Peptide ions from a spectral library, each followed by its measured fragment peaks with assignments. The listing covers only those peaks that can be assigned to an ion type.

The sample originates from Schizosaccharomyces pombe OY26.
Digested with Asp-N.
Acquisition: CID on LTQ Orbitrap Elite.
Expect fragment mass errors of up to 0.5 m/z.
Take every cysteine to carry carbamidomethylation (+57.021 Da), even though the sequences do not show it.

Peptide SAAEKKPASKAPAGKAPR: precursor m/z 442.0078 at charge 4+
mz[536.53]=999 y16+++
mz[348.89]=387 y7++
mz[576.08]=384 y12++
mz[384.47]=366 y12+++ or y8++
mz[696.34]=138 y7
mz[492.08]=118 y10++
mz[560.28]=116 y17+++
mz[512.90]=96 y15+++
mz[343.18]=93 y3
Probability: 0.99